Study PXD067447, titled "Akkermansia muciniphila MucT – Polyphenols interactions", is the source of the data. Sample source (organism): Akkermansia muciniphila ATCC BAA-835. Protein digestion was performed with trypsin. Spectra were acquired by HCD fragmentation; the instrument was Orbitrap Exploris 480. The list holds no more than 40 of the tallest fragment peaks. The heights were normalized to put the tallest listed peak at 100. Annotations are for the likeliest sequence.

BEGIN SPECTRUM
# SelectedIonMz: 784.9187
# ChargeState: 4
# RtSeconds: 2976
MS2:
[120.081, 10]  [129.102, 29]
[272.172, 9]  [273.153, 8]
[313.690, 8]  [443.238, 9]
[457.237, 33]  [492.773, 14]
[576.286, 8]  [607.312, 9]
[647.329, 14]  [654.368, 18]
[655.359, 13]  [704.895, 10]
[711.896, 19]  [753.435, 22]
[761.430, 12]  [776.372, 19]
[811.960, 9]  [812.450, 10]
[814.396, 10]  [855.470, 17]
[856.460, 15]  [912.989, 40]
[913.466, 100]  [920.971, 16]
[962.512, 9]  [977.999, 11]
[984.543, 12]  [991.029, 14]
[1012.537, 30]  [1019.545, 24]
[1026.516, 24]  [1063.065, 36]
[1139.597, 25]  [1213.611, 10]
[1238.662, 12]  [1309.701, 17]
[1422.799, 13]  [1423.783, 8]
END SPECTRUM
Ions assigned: a2 at 129.102; b9^2 at 457.237; y5 at 576.286; b13^2 at 607.312; y6 at 647.329; b6 at 654.368; y12^2 at 655.359; y13^2 at 711.896; b7 at 753.435; y14^2 at 761.430; y7 at 776.372; y15^2 at 811.960; y16^2 at 855.470; y17^2 at 912.989; b9 at 913.466; y18^2 at 962.512; a10 at 984.543; y19^2 at 991.029; b10 at 1012.537; y20^2 at 1019.545; y9 at 1026.516; y21^2 at 1063.065; y10 at 1139.597; b13 at 1213.611; y11 at 1238.662; y12 at 1309.701; y13 at 1422.799
Sequence: VGNRQVVCGVSGGVDSTVLAVLLHEAGVNMR
Probability correct: 0.99
PTMs: none
Precursor error: +5.6 ppm
Matched intensity: 81%
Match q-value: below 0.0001
Protein match: GMP synthase (glutamine-hydrolyzing) (Amuc_0738, B2UQ39)
Protein positions: 210-240
Protein's organism: Akkermansia muciniphila
Measured neutral mass: 3135.646 Da
Residues the ladder does not order: V1-V6, C8-G9, L23-H24, G27-R31